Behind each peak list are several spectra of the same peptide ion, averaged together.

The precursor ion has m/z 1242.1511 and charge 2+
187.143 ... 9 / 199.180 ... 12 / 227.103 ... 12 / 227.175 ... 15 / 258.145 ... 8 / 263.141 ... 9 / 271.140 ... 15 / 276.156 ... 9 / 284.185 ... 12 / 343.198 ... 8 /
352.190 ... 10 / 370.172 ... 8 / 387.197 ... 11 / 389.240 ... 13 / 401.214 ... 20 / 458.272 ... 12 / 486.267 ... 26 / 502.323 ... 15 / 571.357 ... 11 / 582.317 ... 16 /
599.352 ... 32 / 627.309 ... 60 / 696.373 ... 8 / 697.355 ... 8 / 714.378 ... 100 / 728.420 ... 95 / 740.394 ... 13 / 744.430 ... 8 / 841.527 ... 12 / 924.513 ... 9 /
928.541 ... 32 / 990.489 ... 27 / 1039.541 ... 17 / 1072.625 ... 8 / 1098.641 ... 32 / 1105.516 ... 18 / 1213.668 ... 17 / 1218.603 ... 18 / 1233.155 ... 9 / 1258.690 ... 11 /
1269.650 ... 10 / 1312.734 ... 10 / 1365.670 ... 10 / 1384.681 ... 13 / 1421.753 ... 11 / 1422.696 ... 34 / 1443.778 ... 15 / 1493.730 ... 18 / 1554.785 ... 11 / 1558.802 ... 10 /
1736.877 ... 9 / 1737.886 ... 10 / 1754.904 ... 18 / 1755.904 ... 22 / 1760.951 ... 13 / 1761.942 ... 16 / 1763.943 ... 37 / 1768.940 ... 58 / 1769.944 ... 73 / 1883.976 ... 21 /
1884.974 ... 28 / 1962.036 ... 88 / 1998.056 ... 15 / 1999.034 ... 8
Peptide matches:
#1 SKGN(deam)VIDPLDMVDGISLPELLEK	confident
Elemental formula: C109H183N25O38S
Backbone bonds with an ion: 12 of 22
Source protein: Valine--tRNA ligase (valS, P07118)
Order not fixed by the main ion series: S1-I6, P8-L9, G14-I15, S16-L17, P18-E19, E22-K23
Peaks accounted for:
187.143 ... 9 "?" / 199.180 ... 12 "?" / 227.103 ... 12 "?" / 227.175 ... 15 "?" / 258.145 ... 8 "y2-H2O" / 263.141 ... 9 "?" / 271.140 ... 15 "?" / 276.156 ... 9 "y2" / 284.185 ... 12 "?" / 343.198 ... 8 "?" /
352.190 ... 10 "?" / 370.172 ... 8 "b4-H2O" / 387.197 ... 11 "?" / 389.240 ... 13 "y3" / 401.214 ... 20 "?" / 458.272 ... 12 "?" / 486.267 ... 26 "?" / 502.323 ... 15 "y4" / 571.357 ... 11 "?" / 582.317 ... 16 "PELLE internal" /
599.352 ... 32 "?" / 627.309 ... 60 "b12-NH3^2" / 696.373 ... 8 "?" / 697.355 ... 8 "b7-H2O" / 714.378 ... 100 "?" / 728.420 ... 95 "y6" / 740.394 ... 13 "?" / 744.430 ... 8 "?" / 841.527 ... 12 "?" / 924.513 ... 9 "?" /
928.541 ... 32 "y8" / 990.489 ... 27 "?" / 1039.541 ... 17 "?" / 1072.625 ... 8 "?" / 1098.641 ... 32 "y10" / 1105.516 ... 18 "?" / 1213.668 ... 17 "y11" / 1218.603 ... 18 "?" / 1233.155 ... 9 "precursor-H2O^2" / 1258.690 ... 11 "?" /
1269.650 ... 10 "?" / 1312.734 ... 10 "y12" / 1365.670 ... 10 "?" / 1384.681 ... 13 "?" / 1421.753 ... 11 "?" / 1422.696 ... 34 "?" / 1443.778 ... 15 "y13" / 1493.730 ... 18 "?" / 1554.785 ... 11 "?" / 1558.802 ... 10 "y14" /
1736.877 ... 9 "?" / 1737.886 ... 10 "b17-H2O" / 1754.904 ... 18 "?" / 1755.904 ... 22 "?" / 1760.951 ... 13 "?" / 1761.942 ... 16 "?" / 1763.943 ... 37 "?" / 1768.940 ... 58 "y16" / 1769.944 ... 73 "y16 isotope" / 1883.976 ... 21 "y17" /
1884.974 ... 28 "y17 isotope" / 1962.036 ... 88 "?" / 1998.056 ... 15 "?" / 1999.034 ... 8 "?"

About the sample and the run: Sample from Escherichia coli. Fragmented using HCD.